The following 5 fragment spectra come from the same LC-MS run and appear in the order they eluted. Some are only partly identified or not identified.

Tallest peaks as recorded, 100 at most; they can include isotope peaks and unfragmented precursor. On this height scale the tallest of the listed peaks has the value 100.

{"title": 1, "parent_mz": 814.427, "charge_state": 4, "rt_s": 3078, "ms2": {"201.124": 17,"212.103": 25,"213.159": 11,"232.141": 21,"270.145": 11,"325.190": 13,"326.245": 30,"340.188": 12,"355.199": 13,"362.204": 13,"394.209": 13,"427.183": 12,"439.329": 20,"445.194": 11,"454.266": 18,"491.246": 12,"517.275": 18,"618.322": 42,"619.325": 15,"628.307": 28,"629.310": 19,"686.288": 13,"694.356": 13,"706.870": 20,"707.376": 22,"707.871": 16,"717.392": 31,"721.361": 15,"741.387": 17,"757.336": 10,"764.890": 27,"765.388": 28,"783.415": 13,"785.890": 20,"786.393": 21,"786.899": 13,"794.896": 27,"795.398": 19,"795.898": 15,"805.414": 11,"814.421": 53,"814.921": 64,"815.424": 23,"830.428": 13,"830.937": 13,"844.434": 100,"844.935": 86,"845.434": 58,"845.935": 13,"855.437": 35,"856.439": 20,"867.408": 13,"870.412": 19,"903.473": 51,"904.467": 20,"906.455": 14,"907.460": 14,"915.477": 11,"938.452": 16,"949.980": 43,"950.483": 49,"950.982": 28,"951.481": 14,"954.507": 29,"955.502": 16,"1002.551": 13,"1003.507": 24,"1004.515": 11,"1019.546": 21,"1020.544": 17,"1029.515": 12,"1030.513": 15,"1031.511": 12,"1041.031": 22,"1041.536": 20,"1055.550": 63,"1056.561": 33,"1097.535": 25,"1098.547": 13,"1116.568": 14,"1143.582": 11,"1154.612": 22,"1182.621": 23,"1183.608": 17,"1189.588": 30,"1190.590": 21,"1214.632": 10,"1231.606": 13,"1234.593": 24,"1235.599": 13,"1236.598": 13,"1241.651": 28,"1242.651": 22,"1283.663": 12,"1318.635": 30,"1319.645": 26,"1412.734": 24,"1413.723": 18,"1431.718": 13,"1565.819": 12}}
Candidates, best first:
1) N[Deamidated]GVYNHAINLHPGSLVPNLSVTVNIHESQK via the M+2 peak (80%)
2) NGVYN[Deamidated]HAINLHPGSLVPNLSVTVNIHESQK via the M+2 peak (10%)
Explained peaks under the best match: internal PNL (325.190); internal PGSL (355.199); y_3+ (362.204); internal PGSLV (454.266); y_4+ (491.246); y_5+ (628.307); y_5+ isotope (629.310); b_6+ (686.288); y_6+ (741.387); b_7+ (757.336); y_14++ (783.415); b_15-H2O++ (785.890); b_15-H2O++ isotope (786.393); b_15-H2O++ 2nd isotope (786.899); b_15++ (794.896); b_15++ isotope (795.398); b_15++ 2nd isotope (795.898); b_16++ (844.434); b_16++ isotope (844.935); b_16++ 2nd isotope (845.434); b_16++ 3rd isotope (845.935); y_7+ (855.437); y_7+ isotope (856.439); b_8+ (870.412); b_18++ (949.980); b_18++ isotope (950.483); b_18++ 2nd isotope (950.982); b_18++ 3rd isotope (951.481); y_8+ (954.507); y_8+ isotope (955.502); b_20-H2O++ (1041.031); b_20-H2O++ isotope (1041.536); y_9+ (1055.550); y_9+ isotope (1056.561); b_10+ (1097.535); b_10+ isotope (1098.547); y_10+ (1154.612); y_22-NH3++ (1183.608); b_11+ (1234.593); b_11+ isotope (1235.599); b_11+ 2nd isotope (1236.598); y_11+ (1241.651); y_11+ isotope (1242.651); y_14+ (1565.819)

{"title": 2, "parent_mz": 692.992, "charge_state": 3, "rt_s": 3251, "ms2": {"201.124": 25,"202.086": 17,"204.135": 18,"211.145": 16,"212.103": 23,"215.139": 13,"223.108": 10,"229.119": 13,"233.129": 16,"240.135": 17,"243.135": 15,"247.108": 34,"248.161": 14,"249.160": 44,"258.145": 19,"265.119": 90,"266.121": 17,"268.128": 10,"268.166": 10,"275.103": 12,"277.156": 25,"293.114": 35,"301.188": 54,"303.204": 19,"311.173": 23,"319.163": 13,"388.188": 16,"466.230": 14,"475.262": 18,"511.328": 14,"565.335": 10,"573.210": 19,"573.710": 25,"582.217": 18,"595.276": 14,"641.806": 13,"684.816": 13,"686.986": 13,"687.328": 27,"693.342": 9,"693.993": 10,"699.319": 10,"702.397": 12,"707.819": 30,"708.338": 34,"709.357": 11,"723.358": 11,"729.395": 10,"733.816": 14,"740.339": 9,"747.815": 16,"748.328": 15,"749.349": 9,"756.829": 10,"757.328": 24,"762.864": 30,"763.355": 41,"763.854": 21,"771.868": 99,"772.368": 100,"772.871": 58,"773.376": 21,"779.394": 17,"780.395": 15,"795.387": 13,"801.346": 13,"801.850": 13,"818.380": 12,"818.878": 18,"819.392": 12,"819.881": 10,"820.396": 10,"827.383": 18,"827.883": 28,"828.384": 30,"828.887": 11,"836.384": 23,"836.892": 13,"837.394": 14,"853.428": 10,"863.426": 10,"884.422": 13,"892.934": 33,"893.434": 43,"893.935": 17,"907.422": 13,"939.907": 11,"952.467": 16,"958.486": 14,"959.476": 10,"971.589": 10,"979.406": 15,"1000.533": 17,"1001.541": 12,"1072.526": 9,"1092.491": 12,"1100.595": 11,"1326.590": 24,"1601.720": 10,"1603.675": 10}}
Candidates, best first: no reliable match

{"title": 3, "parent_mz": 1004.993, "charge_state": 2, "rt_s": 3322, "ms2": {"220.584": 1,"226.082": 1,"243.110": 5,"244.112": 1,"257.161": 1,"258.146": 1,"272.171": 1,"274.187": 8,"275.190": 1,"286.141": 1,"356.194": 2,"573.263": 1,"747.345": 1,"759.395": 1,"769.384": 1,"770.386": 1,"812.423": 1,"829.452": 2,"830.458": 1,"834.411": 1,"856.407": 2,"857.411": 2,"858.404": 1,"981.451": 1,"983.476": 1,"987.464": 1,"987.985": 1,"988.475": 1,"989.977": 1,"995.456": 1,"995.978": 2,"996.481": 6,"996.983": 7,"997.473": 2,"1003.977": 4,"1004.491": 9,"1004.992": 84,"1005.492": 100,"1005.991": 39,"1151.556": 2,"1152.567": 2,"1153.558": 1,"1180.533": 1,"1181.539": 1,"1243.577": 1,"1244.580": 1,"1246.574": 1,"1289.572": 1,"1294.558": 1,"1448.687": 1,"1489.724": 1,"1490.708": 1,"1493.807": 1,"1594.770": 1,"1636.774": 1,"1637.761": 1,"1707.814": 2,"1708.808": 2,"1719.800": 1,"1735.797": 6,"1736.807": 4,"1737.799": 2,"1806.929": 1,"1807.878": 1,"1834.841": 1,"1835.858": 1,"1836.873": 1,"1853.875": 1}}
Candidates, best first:
1) NQIFSIYYENQALEVR with a sodium ion in place of a proton (+21.982 Da) (unlocalised) (40%)
Explained peaks: b_2-NH3+ (226.082); b_2+ (243.110); b_2+ isotope (244.112); y_2-NH3+ (257.161); y_2+ (274.187); y_2+ isotope (275.190); b_3+ (356.194); b_5-NH3+ (573.263); y_7-NH3+ (812.423); y_7+ (829.452); y_7+ isotope (830.458); p-H2O++ (995.978); p-NH3++ (996.481); p-NH3++ isotope (996.983); p++ (1004.992); p++ isotope (1005.492); p++ 2nd isotope (1005.991); b_9+ (1180.533); b_9+ isotope (1181.539); y_10-NH3+ (1289.572); b_10+ (1294.558); y_13-NH3+ (1636.774); b_14+ (1735.797); b_14+ isotope (1736.807); b_14+ 2nd isotope (1737.799); b_15+ (1834.841); b_15+ isotope (1835.858); b_15+ 2nd isotope (1836.873)

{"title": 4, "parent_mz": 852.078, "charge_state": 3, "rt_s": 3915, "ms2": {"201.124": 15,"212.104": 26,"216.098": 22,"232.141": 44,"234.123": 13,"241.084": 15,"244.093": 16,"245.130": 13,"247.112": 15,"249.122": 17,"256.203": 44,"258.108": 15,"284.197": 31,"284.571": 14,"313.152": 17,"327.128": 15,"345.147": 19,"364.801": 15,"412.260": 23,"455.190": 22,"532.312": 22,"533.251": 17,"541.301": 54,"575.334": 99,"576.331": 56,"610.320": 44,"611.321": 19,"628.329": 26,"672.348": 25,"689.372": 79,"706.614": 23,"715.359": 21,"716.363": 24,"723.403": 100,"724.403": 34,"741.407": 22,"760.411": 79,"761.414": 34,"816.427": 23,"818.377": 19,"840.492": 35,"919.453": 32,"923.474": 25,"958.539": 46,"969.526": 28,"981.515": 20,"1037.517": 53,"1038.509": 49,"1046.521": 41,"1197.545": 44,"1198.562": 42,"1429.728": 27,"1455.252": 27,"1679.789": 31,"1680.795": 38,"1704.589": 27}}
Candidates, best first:
1) [Carbamidomethyl]-ILQESIVEEC[Carbamidomethyl]VC[Carbamidomethyl]NYANPFVGR (75%)
Explained peaks: internal SI (201.124); internal NP (212.104); y_2+ (232.141); internal PF (245.130); a_2+ (256.203); internal QE (258.108); b_2+ (284.197); b_3+ (412.260); b_4+ (541.301); y_5+ (575.334); b_5-H2O+ (610.320); b_5-H2O+ isotope (611.321); b_5+ (628.329); y_6-NH3+ (672.348); y_6+ (689.372); b_6-H2O+ (723.403); b_6-H2O+ isotope (724.403); b_6+ (741.407); y_7+ (760.411); y_7+ isotope (761.414); b_7+ (840.492); y_8+ (923.474); b_8+ (969.526); y_9+ (1037.517); y_10+ (1197.545)

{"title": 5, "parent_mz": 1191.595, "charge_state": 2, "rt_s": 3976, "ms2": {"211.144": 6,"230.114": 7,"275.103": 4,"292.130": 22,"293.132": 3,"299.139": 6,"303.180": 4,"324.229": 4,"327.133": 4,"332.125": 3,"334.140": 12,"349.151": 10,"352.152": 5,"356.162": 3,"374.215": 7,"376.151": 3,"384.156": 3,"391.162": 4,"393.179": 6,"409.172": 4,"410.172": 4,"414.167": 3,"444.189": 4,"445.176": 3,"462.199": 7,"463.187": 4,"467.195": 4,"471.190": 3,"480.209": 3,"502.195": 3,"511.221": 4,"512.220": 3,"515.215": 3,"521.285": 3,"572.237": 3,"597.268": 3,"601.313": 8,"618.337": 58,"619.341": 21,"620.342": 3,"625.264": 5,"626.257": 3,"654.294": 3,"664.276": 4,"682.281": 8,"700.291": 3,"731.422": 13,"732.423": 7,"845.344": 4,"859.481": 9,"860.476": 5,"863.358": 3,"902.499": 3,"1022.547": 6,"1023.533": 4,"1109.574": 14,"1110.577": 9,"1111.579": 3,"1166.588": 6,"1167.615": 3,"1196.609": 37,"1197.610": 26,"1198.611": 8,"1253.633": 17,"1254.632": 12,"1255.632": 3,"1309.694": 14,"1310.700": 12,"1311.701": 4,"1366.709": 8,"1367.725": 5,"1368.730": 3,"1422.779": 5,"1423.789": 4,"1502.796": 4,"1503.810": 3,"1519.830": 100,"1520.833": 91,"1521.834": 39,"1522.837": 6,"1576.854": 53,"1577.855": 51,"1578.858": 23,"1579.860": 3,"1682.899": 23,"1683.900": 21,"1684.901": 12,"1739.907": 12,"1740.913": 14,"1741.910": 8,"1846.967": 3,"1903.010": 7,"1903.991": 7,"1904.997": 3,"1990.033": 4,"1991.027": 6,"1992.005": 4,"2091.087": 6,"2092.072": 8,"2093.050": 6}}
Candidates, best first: not identified

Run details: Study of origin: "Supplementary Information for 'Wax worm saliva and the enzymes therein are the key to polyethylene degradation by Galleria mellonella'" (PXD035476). organism=Galleria mellonella. The study asks whether wax worm (Galleria mellonella larva) saliva and its enzymes oxidize and depolymerize polyethylene. Saliva proteins were profiled by shotgun proteomics, and fractions from size exclusion and ion exchange chromatography were analysed to narrow down candidate oxidases. Recorded for this sample: material: saliva; time: larva; medium: beeswax. Proteolytic enzyme: trypsin. Source instrument: Q Exactive HF.